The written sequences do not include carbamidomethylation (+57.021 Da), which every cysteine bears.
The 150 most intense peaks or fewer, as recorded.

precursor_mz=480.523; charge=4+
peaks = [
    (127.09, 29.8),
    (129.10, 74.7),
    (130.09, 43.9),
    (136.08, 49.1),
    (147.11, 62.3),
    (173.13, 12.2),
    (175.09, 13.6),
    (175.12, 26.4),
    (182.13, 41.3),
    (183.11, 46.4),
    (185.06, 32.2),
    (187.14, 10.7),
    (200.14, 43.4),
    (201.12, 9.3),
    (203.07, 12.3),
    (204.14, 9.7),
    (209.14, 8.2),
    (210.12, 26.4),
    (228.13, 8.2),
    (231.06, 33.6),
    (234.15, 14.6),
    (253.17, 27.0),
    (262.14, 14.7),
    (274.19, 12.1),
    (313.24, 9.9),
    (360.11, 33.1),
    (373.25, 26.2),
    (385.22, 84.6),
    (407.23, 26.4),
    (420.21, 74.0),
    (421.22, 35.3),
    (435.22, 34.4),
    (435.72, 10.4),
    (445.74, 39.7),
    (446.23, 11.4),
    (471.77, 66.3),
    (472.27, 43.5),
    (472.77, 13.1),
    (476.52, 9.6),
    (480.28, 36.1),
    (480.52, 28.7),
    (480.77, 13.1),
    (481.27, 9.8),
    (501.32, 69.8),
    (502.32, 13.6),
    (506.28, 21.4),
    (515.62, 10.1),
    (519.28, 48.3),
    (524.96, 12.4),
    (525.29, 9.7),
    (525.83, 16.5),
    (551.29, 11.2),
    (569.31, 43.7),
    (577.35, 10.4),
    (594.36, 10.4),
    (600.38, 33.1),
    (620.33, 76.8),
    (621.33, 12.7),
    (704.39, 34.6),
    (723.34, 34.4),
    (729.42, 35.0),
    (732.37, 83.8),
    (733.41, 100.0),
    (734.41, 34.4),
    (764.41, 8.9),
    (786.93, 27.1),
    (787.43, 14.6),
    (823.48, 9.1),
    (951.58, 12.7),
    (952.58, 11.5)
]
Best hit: IRDPSYHVTLRPHISK, probability 99%
Molecular formula: C86H139N27O23
Share of listed intensity explained: 35%
Cleavages seen: 8 of 15
Measured neutral mass: 1918.063 Da
Order not fixed by the main ion series: I1-D3, P4-S5, T9-H13
Labelled peaks: b2-NH3^2 127.09, y1-H2O 129.10, y1-NH3 130.09, Imm-Y 136.08, y1 147.11, y2 234.15, b2-NH3 253.17, b3 385.22, b7^2 435.22, b7^2+i 435.72, precursor^4 480.52, precursor^4+i 480.77, b13^3 524.96, b13^3+i 525.29, y9^2 525.83, b5-H2O 551.29, b5 569.31, y10^2 594.36, b6 732.37, b13^2 786.93, b13^2+i 787.43, y8 951.58, y8+i 952.58

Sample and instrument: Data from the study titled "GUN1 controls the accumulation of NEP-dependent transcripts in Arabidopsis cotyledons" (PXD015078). The sample was sourced from Arabidopsis thaliana. Cleavage enzyme: trypsin. Instrument used: Q Exactive.